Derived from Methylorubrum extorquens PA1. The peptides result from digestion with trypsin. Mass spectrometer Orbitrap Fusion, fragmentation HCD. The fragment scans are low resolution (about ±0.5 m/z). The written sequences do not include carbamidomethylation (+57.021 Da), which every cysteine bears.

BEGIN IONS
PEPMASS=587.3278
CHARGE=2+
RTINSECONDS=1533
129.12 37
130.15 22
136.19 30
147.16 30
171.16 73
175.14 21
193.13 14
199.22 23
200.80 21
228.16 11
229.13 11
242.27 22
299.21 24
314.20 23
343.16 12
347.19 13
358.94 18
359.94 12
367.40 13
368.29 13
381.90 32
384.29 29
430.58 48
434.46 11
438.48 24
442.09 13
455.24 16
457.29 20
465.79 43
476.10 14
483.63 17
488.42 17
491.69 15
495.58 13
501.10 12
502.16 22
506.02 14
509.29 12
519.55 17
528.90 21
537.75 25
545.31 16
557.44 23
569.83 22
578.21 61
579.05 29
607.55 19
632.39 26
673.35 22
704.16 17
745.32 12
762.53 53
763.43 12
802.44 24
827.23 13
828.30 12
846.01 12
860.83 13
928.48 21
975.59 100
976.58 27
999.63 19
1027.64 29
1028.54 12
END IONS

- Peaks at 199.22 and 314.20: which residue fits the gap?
  Observed difference: 114.98. Matching residue: aspartate (D). Residue mass: 115.03.

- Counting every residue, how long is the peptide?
  Peptide length = 10 residues.

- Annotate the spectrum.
  147.16  y1
347.19  y3
632.39  y5
430.58  y7^2
975.59  y8
488.42  y8^2
199.22  b2
314.20  b3
928.48  b8
1027.64  b9
129.12  y1-H2O
171.16  a2
999.63  a9
578.21  precursor-H2O^2
976.58  y8 M+1
1028.54  b9 M+1

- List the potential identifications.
  VVDLDRETVK
Estimated confidence: 0.99